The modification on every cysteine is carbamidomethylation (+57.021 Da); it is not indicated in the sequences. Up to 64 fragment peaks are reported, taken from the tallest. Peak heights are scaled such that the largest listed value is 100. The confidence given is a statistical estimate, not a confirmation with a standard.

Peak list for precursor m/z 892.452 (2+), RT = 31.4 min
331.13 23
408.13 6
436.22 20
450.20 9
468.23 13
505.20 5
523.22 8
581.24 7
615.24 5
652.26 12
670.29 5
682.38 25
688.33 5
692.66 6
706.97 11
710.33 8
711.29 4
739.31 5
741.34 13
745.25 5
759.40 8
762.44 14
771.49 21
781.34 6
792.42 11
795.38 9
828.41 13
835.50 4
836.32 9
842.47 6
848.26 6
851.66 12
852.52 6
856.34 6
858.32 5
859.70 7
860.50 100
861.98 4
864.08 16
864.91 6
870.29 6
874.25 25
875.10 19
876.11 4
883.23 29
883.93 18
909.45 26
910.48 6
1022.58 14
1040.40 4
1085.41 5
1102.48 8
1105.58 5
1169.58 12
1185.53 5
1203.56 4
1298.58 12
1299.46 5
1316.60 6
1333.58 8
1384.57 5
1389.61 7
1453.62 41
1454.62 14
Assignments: 331.13 = y3+ +PSK | 468.23 = y4+ +H | 581.24 = y5+ +L | 682.38 = y6+ +T | 795.38 = y7+ +L | 909.45 = y8+ +N | 1022.58 = y9+ +I | 1169.58 = y10+ +M[Oxidation] | 1298.58 = y11+ +E | 706.97 = y12++ +N | 771.49 = y13++ +E | 836.32 = y14++ +E | 615.24 = b5+ | 1102.48 = b9+ | 1203.56 = b10+ +T | 1316.60 = b11+ +L | 1453.62 = b12+ +H | 450.20 = y4-H2O+ | 745.25 = b6-NH3+ | 858.32 = b7-NH3+ | 1085.41 = b9-NH3+ | 1185.53 = b10-H2O+ | 762.44 = y13-H2O++ or b6+ | 883.23 = precursor-H2O++ | 910.48 = y8+ M+1 | 1454.62 = b12+ M+1
Peptide matches:
  LEENEM[Oxidation]INLTLHPSK - secure
Chemical formula: C76H126N20O27S; Calculated mass: 1782.8822 Da; Intensity explained: 45%; Bond coverage: 12 of 14; Observed mass: 1782.889 Da; Residues whose order the peaks leave open: P13-K15

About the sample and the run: The sample: run type: standard; material: synthetic tryptic peptide pool. Fragmentation: CID; instrument: Orbitrap Fusion ETD. Expect fragment mass errors of up to 0.5 m/z. Material: synthetic peptides.